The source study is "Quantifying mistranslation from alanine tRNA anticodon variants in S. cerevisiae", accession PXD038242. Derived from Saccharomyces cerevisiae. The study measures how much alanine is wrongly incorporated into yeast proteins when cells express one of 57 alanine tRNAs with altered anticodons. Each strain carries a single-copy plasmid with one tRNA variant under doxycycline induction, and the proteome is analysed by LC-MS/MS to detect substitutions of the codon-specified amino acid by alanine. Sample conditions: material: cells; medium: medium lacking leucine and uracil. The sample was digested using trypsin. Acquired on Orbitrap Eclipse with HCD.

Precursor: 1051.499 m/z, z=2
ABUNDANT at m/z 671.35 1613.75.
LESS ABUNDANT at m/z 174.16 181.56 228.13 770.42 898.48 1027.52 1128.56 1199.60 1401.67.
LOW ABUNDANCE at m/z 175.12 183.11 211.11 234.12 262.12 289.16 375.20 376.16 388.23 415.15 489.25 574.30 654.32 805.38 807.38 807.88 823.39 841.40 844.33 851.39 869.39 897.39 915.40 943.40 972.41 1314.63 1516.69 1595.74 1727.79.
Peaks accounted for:
y1 175.12
y2 289.16
y3 388.23
y5 574.30
y6 671.35
y7 770.42
y8 898.48
y9 1027.52
y10 1128.56
y11 1199.60
y12 1314.63
y13 1401.67
y14 1516.69
y15 1613.75
y15++ 807.38
y16 1727.79
b2 228.13
b3 375.20
b4 489.25
y6-NH3 654.32
y15-H2O 1595.74
b2-NH3 211.11
internal NF-CO 234.12
internal NF 262.12
internal NFN 376.16
internal PDSD 415.15
y15++ M+1 807.88
First choice: LNFNPDSDATEQVPGEVNR
Match probability: 99%
Calculated monoisotopic mass: 2100.9712 Da
Intensity explained: 79%
Backbone bonds with an ion: 16 of 18
Source protein: SIT4-associating protein SAP185 (SAP185, P40856)
Residues: 877-895
Organism: Saccharomyces cerevisiae
Order taken from the database: L1-N2, G15-E16